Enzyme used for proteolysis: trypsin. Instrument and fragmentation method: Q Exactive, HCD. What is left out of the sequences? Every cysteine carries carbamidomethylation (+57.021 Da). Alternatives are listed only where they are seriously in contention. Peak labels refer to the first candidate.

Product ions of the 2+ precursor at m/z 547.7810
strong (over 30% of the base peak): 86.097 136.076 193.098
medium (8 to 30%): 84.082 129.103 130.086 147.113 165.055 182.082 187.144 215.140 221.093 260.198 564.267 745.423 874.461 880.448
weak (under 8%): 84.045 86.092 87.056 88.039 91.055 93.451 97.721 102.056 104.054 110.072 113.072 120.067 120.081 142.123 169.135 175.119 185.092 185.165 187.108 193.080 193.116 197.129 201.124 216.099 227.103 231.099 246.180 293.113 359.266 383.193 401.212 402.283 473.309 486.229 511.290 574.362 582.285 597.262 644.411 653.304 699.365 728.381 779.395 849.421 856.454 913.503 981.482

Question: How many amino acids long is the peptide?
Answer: Its length is 10 residues.

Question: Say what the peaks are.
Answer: 147.11 (y1+ +K), 260.20 (y2+ +L), 359.27 (y3+ +V), 473.31 (y4+ +N), 574.36 (y5+ +T), 745.42 (y7+ +GN), 874.46 (y8+ +E), 221.09 (b2+ +GY), 129.10 (y1-H2O+), 130.09 (y1-NH3+), 856.45 (y8-H2O+), 193.10 (a2+), 216.10 (internal NT), 293.11 (internal YE), 84.05 (imm(E-H2O)), 84.08 (imm(K-NH3)), 86.10 (imm(L/I)), 87.06 (imm(N)), 102.06 (imm(E)), 136.08 (imm(Y))

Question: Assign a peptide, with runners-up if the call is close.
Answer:
1. GYEGNTNVLK - 99%

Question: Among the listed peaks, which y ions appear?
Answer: y1, y2, y3, y4, y5, y7 and y8.

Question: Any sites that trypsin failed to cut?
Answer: The peptide contains none.

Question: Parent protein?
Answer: ADF-H domain-containing protein (NEMVEDRAFT_v1g223980, A7T8Z0), residues 32 to 41.

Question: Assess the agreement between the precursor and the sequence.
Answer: Compared with the calculated m/z (547.7775), the error amounts to +6.4 ppm.